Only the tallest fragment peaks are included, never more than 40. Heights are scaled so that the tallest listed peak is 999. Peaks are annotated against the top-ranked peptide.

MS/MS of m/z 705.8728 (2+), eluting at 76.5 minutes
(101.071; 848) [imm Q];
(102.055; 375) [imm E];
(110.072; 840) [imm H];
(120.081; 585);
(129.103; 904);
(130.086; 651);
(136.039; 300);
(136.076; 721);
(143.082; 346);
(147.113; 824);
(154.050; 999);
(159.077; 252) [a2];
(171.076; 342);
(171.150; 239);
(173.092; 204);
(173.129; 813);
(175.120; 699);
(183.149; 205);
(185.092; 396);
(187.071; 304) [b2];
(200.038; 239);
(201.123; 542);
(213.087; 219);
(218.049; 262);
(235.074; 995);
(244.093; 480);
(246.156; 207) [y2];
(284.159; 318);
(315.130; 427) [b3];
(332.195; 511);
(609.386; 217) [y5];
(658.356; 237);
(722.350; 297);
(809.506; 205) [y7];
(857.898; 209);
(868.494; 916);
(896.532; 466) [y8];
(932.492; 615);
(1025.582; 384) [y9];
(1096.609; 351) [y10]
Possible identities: {"ADQAESSLHLIRA": 0.99}
Mods: none; Formula: C59H99N19O21; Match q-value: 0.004; Protein: Paramyosin (unc-15, P10567); Position in protein: 838-850; Observed mass: 1409.731 Da; Residues the ladder does not order: A1-D2, S7-L8, H9-I11, R12-A13

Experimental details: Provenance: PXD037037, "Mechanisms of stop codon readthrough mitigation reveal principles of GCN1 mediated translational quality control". Organisms in this study: Caenorhabditis elegans and Homo sapiens. The digestion used trypsin. Fragmentation was carried out by HCD, with Q Exactive HF as the instrument.